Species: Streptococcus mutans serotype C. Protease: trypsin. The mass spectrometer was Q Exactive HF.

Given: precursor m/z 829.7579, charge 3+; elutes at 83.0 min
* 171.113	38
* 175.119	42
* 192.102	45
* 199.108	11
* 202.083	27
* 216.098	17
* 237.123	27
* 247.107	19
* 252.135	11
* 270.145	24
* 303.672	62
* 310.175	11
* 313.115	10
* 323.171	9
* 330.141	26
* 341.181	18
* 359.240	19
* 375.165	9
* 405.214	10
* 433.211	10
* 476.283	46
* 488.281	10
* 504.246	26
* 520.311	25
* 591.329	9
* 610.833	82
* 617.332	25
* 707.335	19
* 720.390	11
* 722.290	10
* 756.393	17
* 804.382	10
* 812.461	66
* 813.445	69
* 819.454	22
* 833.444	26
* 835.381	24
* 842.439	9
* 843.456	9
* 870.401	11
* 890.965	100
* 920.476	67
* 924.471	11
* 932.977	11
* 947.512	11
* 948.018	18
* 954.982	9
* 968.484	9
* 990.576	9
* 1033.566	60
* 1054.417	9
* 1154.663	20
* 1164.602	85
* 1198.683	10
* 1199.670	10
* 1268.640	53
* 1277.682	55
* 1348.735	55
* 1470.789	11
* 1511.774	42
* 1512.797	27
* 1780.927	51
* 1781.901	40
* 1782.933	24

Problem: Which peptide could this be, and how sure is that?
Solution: YTQSNIPTAYALMLSNKDSITR [99%]

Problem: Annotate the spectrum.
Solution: 171.113 = PT-CO internal, 175.119 = y1, 199.108 = PT internal, 202.083 = SN internal, 216.098 = QS internal, 237.123 = a2, 247.107 = b2-H2O, 252.135 = PTA-H2O internal, 270.145 = PTA internal, 330.141 = QSN internal, 375.165 = b3-H2O, 433.211 = PTAY internal, 476.283 = y4, 504.246 = PTAYA internal, 617.332 = PTAYAL internal, 707.335 = b6, 756.393 = y13^2, 804.382 = b7, 833.444 = y7, 842.439 = y15^2, 890.965 = y16^2, 920.476 = y8, 947.512 = y17^2, 948.018 = y17^2 iso1, 1033.566 = y9, 1164.602 = y10, 1277.682 = y11, 1348.735 = y12, 1511.774 = y13, 1780.927 = y16

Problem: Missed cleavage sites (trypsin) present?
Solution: missed=1; after K17.